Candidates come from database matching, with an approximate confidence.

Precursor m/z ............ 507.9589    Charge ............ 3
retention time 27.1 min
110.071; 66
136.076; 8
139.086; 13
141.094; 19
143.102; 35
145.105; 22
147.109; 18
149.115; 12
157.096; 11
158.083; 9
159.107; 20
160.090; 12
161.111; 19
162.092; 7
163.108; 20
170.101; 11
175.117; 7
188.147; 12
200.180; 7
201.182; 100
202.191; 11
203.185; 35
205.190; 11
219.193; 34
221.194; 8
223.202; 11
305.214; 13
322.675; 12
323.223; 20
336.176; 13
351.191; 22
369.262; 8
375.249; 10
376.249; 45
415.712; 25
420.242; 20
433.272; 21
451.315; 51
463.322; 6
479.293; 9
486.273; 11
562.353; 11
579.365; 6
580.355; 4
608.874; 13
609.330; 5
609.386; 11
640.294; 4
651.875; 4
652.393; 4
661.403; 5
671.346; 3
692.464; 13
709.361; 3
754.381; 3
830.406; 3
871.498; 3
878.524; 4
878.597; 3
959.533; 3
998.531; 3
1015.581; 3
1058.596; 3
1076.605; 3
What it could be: {"(itraq8)-AMHGELQK(itraq8)": "99%"}
Modified residues: an iTRAQ 8-plex tag on the N-terminus and an iTRAQ 8-plex tag on K8
Precursor mass error: -3.0 ppm
Backbone bonds with an ion: 6 of 7
Species: Homo sapiens
Measured neutral mass: 1520.855 Da
Residues whose order the peaks leave open: L6-Q7
Interpreted peaks: imm. H (110.071) | tag ion (305.214) | b3^2+ (322.675) | b4^2+ (351.191) | b1 (376.249) | b5^2+ (415.712) | y1 (451.315) | a2 (479.293) | y2-NH3 (562.353) | y3 (692.464) | b5 (830.406) | y5 (878.524) | y6 (1015.581)

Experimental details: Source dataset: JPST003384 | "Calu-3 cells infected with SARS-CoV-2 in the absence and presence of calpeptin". Organism: Homo sapiens. Sample conditions: strain: Calu-3; material: cells. The peptides come from proteins digested with trypsin. Instrument used: TripleTOF 5600.